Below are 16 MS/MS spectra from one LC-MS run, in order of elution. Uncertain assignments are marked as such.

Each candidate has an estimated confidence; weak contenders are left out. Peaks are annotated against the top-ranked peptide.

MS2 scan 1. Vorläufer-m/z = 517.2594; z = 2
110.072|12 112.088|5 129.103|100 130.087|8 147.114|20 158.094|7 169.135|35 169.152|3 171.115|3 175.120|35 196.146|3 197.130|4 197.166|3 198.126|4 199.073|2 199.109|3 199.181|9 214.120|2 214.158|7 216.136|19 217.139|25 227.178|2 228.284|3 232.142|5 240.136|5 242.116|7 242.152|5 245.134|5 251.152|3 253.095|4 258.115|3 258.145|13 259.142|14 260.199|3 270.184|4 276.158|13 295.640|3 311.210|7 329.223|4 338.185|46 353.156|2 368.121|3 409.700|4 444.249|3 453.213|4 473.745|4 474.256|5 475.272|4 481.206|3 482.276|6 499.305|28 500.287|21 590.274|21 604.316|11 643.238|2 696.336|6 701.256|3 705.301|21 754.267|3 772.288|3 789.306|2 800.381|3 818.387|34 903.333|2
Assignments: no ion series assigned
Putative IDs: unidentified

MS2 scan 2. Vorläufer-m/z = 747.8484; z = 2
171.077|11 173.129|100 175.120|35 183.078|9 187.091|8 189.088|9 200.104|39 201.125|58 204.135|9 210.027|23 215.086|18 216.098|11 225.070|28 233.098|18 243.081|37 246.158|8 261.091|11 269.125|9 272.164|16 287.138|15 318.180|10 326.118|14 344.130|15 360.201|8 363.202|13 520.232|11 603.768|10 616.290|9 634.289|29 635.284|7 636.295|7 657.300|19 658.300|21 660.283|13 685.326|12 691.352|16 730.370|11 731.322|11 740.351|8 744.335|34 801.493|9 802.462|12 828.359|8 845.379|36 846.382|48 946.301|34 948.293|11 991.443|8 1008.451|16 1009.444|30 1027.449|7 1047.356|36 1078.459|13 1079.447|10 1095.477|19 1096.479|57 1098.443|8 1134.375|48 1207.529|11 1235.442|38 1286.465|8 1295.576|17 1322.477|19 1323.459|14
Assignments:
y2 204.135
y3 318.180
y7 657.300
y8 744.335
y9 845.379
y10 1008.451
y11 1095.477
b2 201.125
b3 272.164
y9-NH3 828.359
y11-NH3 1078.459
y12-NH3++ 603.768
a2 173.129
int AQS-H2O 269.125
int AQS 287.138
Putative IDs:
* SIAQSYTSGN[-17.0265]GQNGK (0.45)
* SIAQSYTSGNGQ[-17.0265]NGK (0.25)
* another sequence or form (0.30)

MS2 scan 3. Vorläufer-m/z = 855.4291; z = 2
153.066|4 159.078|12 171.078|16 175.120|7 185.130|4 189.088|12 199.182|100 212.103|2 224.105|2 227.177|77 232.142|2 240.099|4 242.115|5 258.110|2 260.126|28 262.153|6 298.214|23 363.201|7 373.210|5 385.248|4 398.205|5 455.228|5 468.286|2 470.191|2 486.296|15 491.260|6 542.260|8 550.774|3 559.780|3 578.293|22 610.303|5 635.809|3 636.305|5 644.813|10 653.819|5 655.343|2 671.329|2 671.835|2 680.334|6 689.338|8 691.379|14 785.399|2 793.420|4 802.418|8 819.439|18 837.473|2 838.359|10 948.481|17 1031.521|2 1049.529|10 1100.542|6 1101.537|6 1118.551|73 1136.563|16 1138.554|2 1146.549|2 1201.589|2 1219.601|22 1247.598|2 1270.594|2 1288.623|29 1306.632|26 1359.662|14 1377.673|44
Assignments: no ion series assigned
Putative IDs: no reliable match

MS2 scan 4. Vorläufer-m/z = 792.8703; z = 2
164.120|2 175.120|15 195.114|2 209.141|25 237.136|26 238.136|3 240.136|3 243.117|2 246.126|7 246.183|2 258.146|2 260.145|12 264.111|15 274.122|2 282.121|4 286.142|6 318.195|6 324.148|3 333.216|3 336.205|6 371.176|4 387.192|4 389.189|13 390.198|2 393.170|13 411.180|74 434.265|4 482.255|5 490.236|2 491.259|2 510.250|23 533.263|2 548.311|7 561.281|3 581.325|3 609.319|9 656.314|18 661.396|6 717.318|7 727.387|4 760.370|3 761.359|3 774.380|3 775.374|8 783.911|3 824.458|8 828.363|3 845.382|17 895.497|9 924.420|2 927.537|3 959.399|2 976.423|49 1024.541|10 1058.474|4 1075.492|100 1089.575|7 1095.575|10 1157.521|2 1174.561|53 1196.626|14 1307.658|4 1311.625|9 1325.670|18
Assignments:
y1 175.120
y4 491.259
y6 717.318
y7 845.382
y8 976.423
y9 1075.492
y10 1174.561
y11 1311.625
y11++ 656.314
b2 274.122
b3 411.180
b4 510.250
b5 609.319
y7-NH3 828.363
y8-NH3 959.399
y9-NH3 1058.474
b3-H2O 393.170
a2 246.126
a4 482.255
a5 581.325
int HV-CO 209.141
int HV 237.136
int WH 324.148
int HVV 336.205
Putative IDs:
* SWHVVMQD[-18.0106]ESTQR (0.60)
* SWHVVMQDE[-18.0106]STQR (0.25)
* another sequence or form (0.15)

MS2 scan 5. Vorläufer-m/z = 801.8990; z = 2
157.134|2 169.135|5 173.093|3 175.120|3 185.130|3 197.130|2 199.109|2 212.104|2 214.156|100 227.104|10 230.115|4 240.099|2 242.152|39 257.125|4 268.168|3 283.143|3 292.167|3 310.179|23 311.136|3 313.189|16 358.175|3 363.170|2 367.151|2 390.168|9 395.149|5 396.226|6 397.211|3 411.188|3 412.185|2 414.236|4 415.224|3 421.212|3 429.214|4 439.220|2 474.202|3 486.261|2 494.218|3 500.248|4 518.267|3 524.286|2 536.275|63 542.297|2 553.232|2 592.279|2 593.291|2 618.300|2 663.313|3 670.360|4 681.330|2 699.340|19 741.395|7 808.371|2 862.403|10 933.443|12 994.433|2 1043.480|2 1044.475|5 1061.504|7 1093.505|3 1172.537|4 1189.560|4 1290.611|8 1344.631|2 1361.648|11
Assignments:
y2 310.179
y3 439.220
y4 536.275
y5 699.340
y6 862.403
y7 933.443
y8 1061.504
y9 1189.560
y10 1290.611
y11 1361.648
y11++ 681.330
b2 242.152
b3 313.189
b4 414.236
b5 542.297
b6 670.360
b7 741.395
y2-H2O 292.167
y3-H2O 421.212
y4-H2O 518.267
y8-NH3 1044.475
y9-NH3 1172.537
y11-NH3 1344.631
b4-H2O 396.226
b5-H2O 524.286
a2 214.156
int LA-CO 157.134
int AT 173.093
int LA 185.130
int PE-CO 199.109
int TQ-H2O 212.104
int PE 227.104
int TQ 230.115
int QQ 257.125
int TQQ 358.175
int QAY 363.170
int YPE 390.168
int ATQQ 429.214
int YYPE 553.232
Putative IDs:
* [+57.0215]-ALATQQAYYPEYK (0.70)
* another sequence or form (0.30)

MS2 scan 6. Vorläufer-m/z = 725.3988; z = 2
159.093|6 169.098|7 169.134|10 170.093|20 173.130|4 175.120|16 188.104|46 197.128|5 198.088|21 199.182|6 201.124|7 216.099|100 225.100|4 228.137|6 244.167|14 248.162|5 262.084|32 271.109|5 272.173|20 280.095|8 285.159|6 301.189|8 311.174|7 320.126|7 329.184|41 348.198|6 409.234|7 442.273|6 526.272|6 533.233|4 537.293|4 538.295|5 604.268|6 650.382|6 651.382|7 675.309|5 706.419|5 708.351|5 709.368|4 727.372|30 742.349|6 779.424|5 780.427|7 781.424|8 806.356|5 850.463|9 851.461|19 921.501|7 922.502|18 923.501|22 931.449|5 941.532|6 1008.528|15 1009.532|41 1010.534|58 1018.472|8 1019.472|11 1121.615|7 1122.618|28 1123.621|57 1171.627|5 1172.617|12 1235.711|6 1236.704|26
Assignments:
y1 175.120
y2 272.173
y3 409.234
y4 537.293
y5 650.382
y6 779.424
y7 850.463
y8 921.501
y9 1008.528
y10 1121.615
b2 216.099
b3 329.184
b4 442.273
b2-H2O 198.088
b3-H2O 311.174
a2 188.104
a3 301.189
Putative IDs:
* [+57.0215]-SAILSAAELQHPR (0.65)
* another sequence or form (0.35)

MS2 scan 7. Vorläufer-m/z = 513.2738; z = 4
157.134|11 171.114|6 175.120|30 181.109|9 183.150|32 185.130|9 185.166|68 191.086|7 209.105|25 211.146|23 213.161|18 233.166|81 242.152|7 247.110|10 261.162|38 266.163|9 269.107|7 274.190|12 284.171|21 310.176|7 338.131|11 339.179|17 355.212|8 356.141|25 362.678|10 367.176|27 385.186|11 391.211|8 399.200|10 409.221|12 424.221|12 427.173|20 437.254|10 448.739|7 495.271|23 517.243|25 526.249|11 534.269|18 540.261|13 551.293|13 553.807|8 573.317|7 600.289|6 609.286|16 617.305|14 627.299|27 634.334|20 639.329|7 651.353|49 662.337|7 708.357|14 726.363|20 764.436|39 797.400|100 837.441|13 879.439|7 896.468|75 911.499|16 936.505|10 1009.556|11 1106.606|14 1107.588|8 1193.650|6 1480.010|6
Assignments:
y1 175.120
y2 274.190
y3 437.254
y4 551.293
b2 213.161
b8 896.468
b8++ 448.739
b10 1106.606
b10++ 553.807
y4-NH3 534.269
a2 185.166
Putative IDs:
* IVSMH[+57.0215]ALSPIVYMNYVR (0.15)
* [+57.0215]-IVSMHALSPIVYMNYVR (0.10)
* another sequence or form (0.75)

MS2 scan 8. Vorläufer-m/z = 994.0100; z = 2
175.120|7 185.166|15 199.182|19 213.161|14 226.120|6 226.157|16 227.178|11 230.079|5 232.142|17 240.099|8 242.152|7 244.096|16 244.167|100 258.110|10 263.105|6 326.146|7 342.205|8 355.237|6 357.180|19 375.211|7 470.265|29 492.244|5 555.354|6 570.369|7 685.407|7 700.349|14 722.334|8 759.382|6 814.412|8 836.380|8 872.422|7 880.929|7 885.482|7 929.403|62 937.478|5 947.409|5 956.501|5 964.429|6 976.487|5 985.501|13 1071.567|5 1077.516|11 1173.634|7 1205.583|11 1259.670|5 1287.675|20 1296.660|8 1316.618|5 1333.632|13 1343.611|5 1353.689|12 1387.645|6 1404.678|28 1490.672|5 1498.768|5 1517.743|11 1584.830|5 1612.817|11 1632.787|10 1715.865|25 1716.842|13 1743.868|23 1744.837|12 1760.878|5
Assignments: no ion series assigned
Putative IDs: not identified

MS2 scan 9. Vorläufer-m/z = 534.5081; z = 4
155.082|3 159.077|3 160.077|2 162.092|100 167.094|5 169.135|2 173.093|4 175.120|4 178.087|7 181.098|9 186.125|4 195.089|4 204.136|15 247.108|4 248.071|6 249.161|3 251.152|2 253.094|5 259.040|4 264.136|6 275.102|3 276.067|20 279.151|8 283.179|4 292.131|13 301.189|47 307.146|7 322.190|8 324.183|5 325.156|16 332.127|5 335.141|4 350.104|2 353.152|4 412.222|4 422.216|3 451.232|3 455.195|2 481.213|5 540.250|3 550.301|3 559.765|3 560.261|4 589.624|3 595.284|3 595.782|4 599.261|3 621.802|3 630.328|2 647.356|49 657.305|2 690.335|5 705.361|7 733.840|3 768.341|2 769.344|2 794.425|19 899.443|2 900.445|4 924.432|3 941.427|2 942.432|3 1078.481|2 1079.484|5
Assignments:
y2 204.136
y3 301.189
y7 705.361
y9 899.443
b2 353.152
b3 481.213
y2-H2O 186.125
y3-H2O 283.179
y4-H2O 412.222
y6-H2O 630.328
b2-H2O 335.141
a1 162.092
a2 325.156
int PG 155.082
int GH-CO 167.094
int GH 195.089
int IH 251.152
int HD 253.094
int YQ-CO 264.136
int YQ 292.131
int QVGH 422.216
int YQY 455.195
Putative IDs:
* [+42.0106]-FYQYIHDQVGHGAFEPGK (0.40)
* another sequence or form (0.60)

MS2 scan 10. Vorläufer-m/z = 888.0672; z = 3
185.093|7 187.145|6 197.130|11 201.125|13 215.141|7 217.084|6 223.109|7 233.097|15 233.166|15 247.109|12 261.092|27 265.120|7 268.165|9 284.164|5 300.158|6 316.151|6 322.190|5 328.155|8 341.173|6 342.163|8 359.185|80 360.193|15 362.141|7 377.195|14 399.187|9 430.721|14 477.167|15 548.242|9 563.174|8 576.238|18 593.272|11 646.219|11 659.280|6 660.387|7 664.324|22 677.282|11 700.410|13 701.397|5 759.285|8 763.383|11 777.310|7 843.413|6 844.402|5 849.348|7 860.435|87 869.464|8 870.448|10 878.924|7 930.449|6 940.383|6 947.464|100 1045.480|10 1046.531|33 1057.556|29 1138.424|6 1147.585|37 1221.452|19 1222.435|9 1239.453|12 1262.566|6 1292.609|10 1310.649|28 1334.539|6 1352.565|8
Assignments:
y2 377.195
y4 593.272
y6 763.383
y7 860.435
y7++ 430.721
y8 947.464
y9 1046.531
y10 1147.585
y11 1310.649
b2 261.092
b3 362.141
b4 477.167
b5 576.238
b6 677.282
b8 849.348
b10 1138.424
b11 1239.453
y2-H2O 359.185
y7-NH3 843.413
y8-NH3 930.449
b6-H2O 659.280
b11-H2O 1221.452
b12-H2O 1334.539
a2 233.097
a5 548.242
int SP 185.093
int TL-CO 187.145
int PV 197.130
int VT 201.125
int TL 215.141
int TD 217.084
int YT-H2O 247.109
int YT 265.120
int PVA 268.165
int VSP 284.164
int TDV 316.151
Putative IDs:
* METDVTGDC[+57.0215]ETLYTVSPVASEW[+15.9949]R (0.75)
* another sequence or form (0.25)

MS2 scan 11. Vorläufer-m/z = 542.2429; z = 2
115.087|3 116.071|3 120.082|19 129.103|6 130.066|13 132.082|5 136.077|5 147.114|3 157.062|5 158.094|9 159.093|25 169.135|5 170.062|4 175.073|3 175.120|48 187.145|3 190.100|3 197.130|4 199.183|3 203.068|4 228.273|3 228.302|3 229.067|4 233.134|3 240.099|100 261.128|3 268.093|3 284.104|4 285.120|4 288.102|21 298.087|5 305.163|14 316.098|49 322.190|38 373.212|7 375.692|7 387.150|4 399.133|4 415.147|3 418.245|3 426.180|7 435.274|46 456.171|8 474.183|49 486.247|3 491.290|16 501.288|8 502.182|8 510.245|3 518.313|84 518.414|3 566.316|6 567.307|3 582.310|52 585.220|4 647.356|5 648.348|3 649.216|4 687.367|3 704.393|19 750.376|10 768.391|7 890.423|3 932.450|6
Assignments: no ion series assigned
Putative IDs: none found

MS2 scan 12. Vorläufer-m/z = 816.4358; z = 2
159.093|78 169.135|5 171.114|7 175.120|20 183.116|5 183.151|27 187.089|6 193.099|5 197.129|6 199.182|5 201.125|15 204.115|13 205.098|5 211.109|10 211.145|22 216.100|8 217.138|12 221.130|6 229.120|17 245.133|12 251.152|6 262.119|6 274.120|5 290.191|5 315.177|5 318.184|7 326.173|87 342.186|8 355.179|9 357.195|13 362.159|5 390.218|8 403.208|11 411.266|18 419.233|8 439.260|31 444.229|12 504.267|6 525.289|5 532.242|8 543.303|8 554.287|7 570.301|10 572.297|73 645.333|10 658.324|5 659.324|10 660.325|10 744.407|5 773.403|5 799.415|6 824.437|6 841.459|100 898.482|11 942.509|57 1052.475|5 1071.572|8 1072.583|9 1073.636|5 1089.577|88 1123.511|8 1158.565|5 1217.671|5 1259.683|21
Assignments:
y1 175.120
y3 403.208
y5 645.333
y6 744.407
y7 841.459
y8 942.509
y9 1089.577
y10 1259.683
b4 543.303
y7-NH3 824.437
y9-H2O 1071.572
b3-H2O 355.179
b4-H2O 525.289
b6-H2O 773.403
int PV-CO 169.135
int PV 197.129
int SW 274.120
int K[+42.0106]F-CO 290.191
int K[+42.0106]F 318.184
int WK[+42.0106] 357.195
int TPVL 411.266
int K[+42.0106]FT 419.233
int PVLE 439.260
int SWK[+42.0106] 444.229
int WK[+42.0106]F 504.267
imm. W 159.093
y9-H2O M+1 1072.583
Putative IDs:
* VSWK[+42.0106]FTPVLENNR (0.45)
* [+42.0106]-VSWKFTPVLENNR (0.45)

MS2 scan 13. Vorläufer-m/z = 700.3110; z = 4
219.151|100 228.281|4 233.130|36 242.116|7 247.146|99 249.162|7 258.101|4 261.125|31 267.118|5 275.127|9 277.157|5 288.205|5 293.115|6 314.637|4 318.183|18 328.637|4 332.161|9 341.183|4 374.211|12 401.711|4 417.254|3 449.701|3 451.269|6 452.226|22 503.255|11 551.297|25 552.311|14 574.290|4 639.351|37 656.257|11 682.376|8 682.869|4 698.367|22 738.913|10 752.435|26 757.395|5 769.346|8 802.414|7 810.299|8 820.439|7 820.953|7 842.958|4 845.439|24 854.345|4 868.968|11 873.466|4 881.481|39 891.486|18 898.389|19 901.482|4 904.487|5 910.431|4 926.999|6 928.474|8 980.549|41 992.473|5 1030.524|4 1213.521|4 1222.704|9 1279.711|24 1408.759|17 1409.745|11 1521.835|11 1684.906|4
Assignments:
y3 452.226
y4 551.297
y5 698.367
y6 845.439
y7 992.473
b2 275.127
b4 656.257
b4++ 328.637
b5 769.346
b6 898.389
b6++ 449.701
b9 1213.521
b13++ 854.345
y7-CH4SO 928.474
Putative IDs:
* HHW[+31.9898]YLEPSMYESDVM[+15.9949]FFVYNR (0.85)
* another sequence or form (0.15)
Chemical formula: C129H172N30O37S2 | Stretches of unproven order: W3-Y4, P7-M9, Y10-D13, Y19-R21

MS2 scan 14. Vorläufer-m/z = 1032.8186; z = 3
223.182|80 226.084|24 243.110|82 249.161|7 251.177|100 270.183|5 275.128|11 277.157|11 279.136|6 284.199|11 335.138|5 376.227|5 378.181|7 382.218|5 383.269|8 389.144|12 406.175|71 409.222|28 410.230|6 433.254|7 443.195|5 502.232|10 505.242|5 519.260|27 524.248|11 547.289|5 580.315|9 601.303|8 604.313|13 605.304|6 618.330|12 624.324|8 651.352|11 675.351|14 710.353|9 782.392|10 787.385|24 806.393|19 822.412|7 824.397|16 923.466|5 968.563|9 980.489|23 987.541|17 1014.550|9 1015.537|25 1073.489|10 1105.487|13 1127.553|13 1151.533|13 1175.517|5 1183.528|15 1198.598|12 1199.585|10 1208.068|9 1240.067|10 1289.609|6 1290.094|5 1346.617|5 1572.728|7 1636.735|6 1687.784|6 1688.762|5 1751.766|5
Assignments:
y3 409.222
y4 524.248
y6 710.353
y7 824.397
y8 923.466
y9 980.489
y10 1127.553
y11 1198.598
y16 1751.766
y20++ 1105.487
y22++ 1183.528
y23++ 1240.067
y24++ 1289.609
b2 243.110
b3 406.175
b4 519.260
b5 618.330
y5-H2O 605.304
y7-H2O 806.393
y15-H2O 1636.735
y20-CH4SO++ 1073.489
y22-CH4SO++ 1151.533
y23-CH4SO++ 1208.068
b2-NH3 226.084
b3-NH3 389.144
b4-NH3 502.232
b5-NH3 601.303
a3 378.181
int YL-CO 249.161
int VLG 270.183
int YL 277.157
int YLV 376.227
int LVLG 383.269
Putative IDs:
* NQYLVLGVGTNWN[-17.0265]GDHM[+15.9949]AFGVNSVDSFR (0.50)
* NQYLVLGVGTN[-17.0265]WNGDHM[+15.9949]AFGVNSVDSFR (0.15)
* NQYLVLGVGTNWN[-17.0265]GDH[+15.9949]MAFGVNSVDSFR (0.05)
* another sequence or form (0.30)

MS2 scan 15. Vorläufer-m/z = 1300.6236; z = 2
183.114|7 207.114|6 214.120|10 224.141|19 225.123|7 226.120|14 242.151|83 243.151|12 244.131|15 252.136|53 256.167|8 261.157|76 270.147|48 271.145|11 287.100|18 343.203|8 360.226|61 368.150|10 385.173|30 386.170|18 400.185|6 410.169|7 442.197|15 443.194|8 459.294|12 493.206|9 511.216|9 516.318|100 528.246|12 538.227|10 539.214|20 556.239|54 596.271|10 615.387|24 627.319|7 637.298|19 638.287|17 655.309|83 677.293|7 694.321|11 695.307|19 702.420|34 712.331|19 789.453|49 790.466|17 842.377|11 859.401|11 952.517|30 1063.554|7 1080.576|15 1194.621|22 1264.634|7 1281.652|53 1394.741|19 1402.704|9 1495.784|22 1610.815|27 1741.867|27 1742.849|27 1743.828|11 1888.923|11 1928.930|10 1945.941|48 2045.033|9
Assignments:
y2 261.157
y3 360.226
y4 459.294
y5 516.318
y6 615.387
y7 702.420
y8 789.453
y9 952.517
y10 1080.576
y11 1194.621
y12 1281.652
y13 1394.741
y14 1495.784
y15 1610.815
y16 1741.867
y17 1888.923
y18 1945.941
y19 2045.033
b2 270.147
b3 385.173
b4 442.197
b5 556.239
b6 655.309
b7 712.331
b8 859.401
y2-NH3 244.131
y3-NH3 343.203
y10-NH3 1063.554
y12-NH3 1264.634
y18-NH3 1928.930
b2-H2O 252.136
b3-NH3 368.150
b5-H2O 538.227
b5-NH3 539.214
b6-H2O 637.298
b6-NH3 638.287
b7-H2O 694.321
b7-NH3 695.307
b8-NH3 842.377
a2 242.151
a5 528.246
a6 627.319
int NV 214.120
int VGV 256.167
int DGN 287.100
int DGNV 386.170
int IDGN 400.185
int SNQY 493.206
Putative IDs:
* [+42.0106]-NIDGNVGFMDTLSNQYSSVGVVNK (0.55)
* another sequence or form (0.45)

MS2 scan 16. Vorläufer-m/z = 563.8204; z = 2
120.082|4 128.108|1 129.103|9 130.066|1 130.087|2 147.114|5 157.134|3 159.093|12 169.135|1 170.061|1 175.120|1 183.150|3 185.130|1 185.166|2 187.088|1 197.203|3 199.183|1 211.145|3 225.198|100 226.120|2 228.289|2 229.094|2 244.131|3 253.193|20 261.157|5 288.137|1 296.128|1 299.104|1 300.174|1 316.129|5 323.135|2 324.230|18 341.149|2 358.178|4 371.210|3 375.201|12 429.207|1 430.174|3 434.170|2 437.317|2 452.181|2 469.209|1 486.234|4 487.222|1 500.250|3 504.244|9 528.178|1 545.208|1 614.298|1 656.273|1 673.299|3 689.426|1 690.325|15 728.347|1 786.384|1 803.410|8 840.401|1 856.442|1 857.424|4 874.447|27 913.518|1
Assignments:
y1 147.114
y2 261.157
y3 375.201
y4 504.244
y5 690.325
y6 803.410
y7 874.447
b2 253.193
b3 324.230
b4 437.317
y1-H2O 129.103
y1-NH3 130.087
y2-NH3 244.131
y3-NH3 358.178
y4-H2O 486.234
y4-NH3 487.222
y5-NH3 673.299
y6-NH3 786.384
y7-H2O 856.442
y7-NH3 857.424
a2 225.198
int IA-CO 157.134
int IA 185.130
int NN 229.094
int WE-CO 288.137
int LW 300.174
int WE 316.129
int ALW 371.210
int WEN 430.174
int ALWE 500.250
imm. W 159.093
Putative IDs:
* [+26.0157]-LIALWENNK (0.85)
* another sequence or form (0.15)
Stretches of unproven order: L1-I2

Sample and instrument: The material is from Bombyx mori. Sample details: material: whole animal; time: egg, freshly laid (white); stage: egg. The proteins had been digested by trypsin. Recorded with HCD fragmentation (instrument: Orbitrap Exploris 480).